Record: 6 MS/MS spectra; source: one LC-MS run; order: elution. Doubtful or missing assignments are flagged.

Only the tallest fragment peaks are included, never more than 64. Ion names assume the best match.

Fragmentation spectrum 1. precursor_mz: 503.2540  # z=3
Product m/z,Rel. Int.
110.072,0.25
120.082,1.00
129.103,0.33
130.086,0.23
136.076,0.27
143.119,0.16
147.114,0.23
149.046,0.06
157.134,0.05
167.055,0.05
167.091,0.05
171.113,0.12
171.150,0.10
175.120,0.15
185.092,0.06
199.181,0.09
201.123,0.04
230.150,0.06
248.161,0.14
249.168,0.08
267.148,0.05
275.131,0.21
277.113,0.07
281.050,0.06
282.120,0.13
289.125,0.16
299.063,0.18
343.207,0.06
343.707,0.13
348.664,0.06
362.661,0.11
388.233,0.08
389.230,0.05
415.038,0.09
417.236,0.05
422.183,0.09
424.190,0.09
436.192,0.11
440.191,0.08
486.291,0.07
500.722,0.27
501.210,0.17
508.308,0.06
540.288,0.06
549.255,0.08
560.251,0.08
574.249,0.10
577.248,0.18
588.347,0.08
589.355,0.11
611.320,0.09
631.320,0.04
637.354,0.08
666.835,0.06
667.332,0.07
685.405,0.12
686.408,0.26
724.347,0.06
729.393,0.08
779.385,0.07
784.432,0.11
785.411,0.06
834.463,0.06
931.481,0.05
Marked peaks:
ion	m/z
Imm-F	120.082
y1-18	129.103
b8^2	500.722
Imm-H	110.072
y1-17	130.086
y1	147.114
b5	577.248
b5^2	289.125
y2	248.161
b2	282.120
y6	784.432
b7^2	436.192
b6^2	362.661
b9^2	574.249
b4-18	422.183
b4	440.191
a5	549.255
y5	637.354
y4	508.308
y2-18	230.150
y7	931.481
Rank 1: SH(+57.02)SAHFFEFLTK
Confidence: about even
Next best: (+57.02)-SHSAHFFEFLTK (less likely)

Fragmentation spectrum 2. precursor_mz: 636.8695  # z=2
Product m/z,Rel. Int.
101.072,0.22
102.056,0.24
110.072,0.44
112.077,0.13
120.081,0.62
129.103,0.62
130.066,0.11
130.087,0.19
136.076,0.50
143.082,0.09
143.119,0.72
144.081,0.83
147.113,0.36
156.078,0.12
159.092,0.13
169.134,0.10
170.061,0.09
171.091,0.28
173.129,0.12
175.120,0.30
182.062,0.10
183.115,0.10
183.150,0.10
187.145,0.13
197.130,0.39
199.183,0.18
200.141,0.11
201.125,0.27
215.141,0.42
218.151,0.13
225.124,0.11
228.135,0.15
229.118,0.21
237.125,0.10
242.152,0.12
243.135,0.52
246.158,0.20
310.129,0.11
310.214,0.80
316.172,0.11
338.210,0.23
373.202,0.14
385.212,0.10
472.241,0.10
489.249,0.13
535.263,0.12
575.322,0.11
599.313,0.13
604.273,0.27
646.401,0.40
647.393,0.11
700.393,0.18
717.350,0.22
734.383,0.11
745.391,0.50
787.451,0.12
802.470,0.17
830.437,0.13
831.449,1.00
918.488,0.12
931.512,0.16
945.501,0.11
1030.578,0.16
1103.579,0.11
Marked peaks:
ion	m/z
y1-18	129.103
Imm-F	120.081
b2	243.135
a2	215.141
y6	646.401
y1	147.113
y2-17	201.125
Imm-E	102.056
y1-17	130.087
y7	802.470
y9	1030.578
y8	931.512
y2	218.151
b2-18	225.124
y2-18	200.141
int. VEK(+27.99)	385.212
Rank 1: IEVEK(+27.99)PFAIAK
Confidence: highly likely

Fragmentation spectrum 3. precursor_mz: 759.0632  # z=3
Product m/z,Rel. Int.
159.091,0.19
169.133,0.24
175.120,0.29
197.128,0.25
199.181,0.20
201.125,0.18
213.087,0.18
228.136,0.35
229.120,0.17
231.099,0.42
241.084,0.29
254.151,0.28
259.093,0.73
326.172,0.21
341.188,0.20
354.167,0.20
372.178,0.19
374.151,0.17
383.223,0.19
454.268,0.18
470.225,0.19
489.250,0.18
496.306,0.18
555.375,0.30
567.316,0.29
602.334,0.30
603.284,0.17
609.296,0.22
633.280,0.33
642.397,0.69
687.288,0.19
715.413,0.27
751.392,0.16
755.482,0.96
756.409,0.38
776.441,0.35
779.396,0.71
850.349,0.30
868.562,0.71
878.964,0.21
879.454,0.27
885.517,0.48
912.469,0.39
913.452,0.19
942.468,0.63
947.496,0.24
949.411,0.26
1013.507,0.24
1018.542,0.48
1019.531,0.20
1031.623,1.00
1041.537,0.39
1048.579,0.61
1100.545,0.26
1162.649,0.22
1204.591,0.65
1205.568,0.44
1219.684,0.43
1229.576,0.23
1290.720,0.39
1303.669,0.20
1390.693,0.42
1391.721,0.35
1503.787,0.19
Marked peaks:
ion	m/z
b2	259.093
y6	779.396
y9	1204.591
y7	942.468
a2	231.099
y11	1390.693
y8	1041.537
y4	567.316
b2-18	241.084
int. GPV	254.151
y15^2	878.964
b3-18	354.167
y10	1303.669
b3	372.178
int. PDDK(+14.02)	470.225
y12	1503.787
Rank 1: EEIFGPVLSVYVYPDDK(+14.02)YK
Confidence: more likely than not
Next best: EEIFGPVLSVYVYPDD(+14.02)KYK (less likely); EEIFGPVLSVYVYPDDKYK(+14.02) (less likely)

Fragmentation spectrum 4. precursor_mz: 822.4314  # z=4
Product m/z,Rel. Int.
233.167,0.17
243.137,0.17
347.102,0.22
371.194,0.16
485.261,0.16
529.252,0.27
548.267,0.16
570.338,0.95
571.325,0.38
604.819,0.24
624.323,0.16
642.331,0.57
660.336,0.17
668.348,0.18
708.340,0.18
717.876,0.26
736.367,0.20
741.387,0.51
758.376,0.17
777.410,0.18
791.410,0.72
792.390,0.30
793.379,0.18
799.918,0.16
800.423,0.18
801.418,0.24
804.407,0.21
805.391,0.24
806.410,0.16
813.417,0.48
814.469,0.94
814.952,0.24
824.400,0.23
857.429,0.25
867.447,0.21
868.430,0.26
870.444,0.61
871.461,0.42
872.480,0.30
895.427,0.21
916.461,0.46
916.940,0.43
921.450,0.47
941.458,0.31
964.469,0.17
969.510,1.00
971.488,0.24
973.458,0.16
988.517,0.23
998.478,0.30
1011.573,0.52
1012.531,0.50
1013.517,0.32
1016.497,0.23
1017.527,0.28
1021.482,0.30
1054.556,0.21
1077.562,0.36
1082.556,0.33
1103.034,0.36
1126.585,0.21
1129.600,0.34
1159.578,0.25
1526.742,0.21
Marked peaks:
ion	m/z
b9	969.510
b6	642.331
b7	741.387
y15^2	916.461
y18^2	1103.034
y9	1129.600
b18-17^2	1013.517
b5	529.252
y19^2	1159.578
y17^2	1054.556
b9^2	485.261
b6-18	624.323
b7^2	371.194
Rank 1: RAEDGIVLDLPLYPAH(+57.02)PQDFHEVEDLIK
Confidence: less likely
Next best: RAEDGIVLDLPLYPAHPQDFH(+57.02)EVEDLIK (less likely); RAEDGIVLDLPLYPAHPQD(+57.02)FHEVEDLIK (less likely)

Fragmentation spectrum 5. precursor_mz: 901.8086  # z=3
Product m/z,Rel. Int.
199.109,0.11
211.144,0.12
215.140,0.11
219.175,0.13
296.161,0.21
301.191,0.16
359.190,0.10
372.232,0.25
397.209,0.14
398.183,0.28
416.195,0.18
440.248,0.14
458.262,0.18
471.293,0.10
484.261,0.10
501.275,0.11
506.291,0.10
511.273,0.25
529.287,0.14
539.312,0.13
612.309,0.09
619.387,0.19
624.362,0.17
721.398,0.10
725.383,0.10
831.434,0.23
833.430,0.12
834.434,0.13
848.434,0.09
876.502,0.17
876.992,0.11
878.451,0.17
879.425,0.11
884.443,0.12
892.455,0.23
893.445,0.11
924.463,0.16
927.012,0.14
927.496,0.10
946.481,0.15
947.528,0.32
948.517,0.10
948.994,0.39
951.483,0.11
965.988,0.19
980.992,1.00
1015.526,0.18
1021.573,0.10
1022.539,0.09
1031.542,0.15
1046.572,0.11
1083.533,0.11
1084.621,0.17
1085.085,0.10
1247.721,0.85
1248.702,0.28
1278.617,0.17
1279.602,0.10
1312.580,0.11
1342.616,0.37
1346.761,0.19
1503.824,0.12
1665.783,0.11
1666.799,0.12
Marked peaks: none made
Rank 1: unidentified

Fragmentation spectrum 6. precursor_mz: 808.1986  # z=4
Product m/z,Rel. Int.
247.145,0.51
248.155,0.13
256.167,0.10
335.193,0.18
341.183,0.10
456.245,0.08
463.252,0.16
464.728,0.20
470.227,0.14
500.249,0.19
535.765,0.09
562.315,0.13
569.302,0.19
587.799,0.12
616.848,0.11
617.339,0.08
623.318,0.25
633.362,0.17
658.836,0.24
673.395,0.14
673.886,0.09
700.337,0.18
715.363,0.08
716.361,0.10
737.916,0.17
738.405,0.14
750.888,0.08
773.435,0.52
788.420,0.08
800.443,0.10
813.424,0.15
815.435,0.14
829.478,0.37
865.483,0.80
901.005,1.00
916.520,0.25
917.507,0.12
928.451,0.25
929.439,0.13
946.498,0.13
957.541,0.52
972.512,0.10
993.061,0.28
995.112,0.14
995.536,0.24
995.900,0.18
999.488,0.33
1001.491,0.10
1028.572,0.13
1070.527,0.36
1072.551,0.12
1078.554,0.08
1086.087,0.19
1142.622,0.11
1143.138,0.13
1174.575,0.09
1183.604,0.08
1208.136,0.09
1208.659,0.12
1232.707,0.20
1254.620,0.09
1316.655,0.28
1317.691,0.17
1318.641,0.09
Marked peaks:
ion	m/z
y18^2	901.005
y17^2	865.483
y15^2	773.435
y19^2	957.541
b2	247.145
y8	829.478
b12	1316.655
y20^2	993.061
b8-18	928.451
b11^2	623.318
y9	916.520
b12^2	658.836
b8-18^2	464.728
y12	1232.707
y22^2	1086.087
b5-18	569.302
int. PDKEVM	700.337
y3	335.193
y14^2	737.916
y6	633.362
y4	463.252
b7	815.435
y13^2	673.395
int. PDKE	470.227
b8-17	929.439
y5	562.315
y21^2	1028.572
b10^2	587.799
y23^2	1142.622
y12^2	616.848
y16-17^2	800.443
b6	716.361
int. AAL	256.167
int. PDK	341.183
b10	1174.575
b13^2	715.363
b14^2	750.888
Rank 1: VFPDKEVMLDAALALAAEISSK(+14.02)SPVAVQSTK
Confidence: highly likely

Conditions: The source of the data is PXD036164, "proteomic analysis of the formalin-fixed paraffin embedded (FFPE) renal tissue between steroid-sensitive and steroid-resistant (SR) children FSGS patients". The sample was taken from Homo sapiens. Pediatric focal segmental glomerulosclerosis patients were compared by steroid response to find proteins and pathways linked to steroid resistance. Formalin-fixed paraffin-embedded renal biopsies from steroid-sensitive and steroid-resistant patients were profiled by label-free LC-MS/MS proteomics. Protein digestion was performed with trypsin. Note that the data were acquired on Q Exactive HF with HCD fragmentation.